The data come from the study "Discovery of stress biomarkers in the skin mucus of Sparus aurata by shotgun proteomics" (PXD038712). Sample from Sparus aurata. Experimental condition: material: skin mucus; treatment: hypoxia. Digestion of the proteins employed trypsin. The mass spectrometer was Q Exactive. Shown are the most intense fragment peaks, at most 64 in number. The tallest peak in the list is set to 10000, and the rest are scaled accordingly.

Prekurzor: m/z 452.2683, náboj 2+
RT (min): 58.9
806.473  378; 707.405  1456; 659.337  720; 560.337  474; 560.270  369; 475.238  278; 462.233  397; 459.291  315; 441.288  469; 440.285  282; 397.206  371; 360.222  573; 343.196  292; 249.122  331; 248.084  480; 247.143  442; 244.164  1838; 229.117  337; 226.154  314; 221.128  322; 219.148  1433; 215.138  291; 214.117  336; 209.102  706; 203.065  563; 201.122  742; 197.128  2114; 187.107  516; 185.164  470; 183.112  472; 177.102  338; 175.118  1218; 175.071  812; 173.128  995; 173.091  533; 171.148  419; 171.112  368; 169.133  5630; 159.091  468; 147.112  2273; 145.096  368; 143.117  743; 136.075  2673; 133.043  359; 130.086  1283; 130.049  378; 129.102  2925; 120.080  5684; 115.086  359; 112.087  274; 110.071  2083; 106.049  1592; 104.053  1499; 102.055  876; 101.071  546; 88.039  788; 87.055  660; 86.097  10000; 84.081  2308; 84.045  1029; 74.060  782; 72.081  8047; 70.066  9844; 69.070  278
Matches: {"PVFTVNVK": "confident"}
PTMs: none; Elemental formula: C43H70N10O11; Precursor mass error: -0.6 ppm; Backbone bonds with an ion: 6 of 7; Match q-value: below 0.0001; Protein: Ubiquitin carboxyl-terminal hydrolase (USP14, A0A671Y160); Protein positions: 2-9; Protein's organism: Sparus aurata; Stretches of unproven order: N6-V7
Matched peaks: immonium P at 70.066 | immonium V at 72.081 | immonium T at 74.060 | immonium K-NH3 at 84.081 | immonium N at 87.055 | immonium F at 120.080 | y1-H2O at 129.102 | y1-NH3 at 130.086 | y1 at 147.112 | a2 at 169.133 | internal-TV-CO at 173.128 | internal-TV-H2O at 183.112 | b2 at 197.128 | internal-TV at 201.122 | internal-VN at 214.117 | internal-VF-CO at 219.148 | internal-FT-CO at 221.128 | internal-VF at 247.143 | internal-FT at 249.122 | y3-NH3 at 343.196 | y3 at 360.222 | y4 at 459.291 | internal-FTVN at 462.233 | y5 at 560.337 | y6 at 707.405 | y7 at 806.473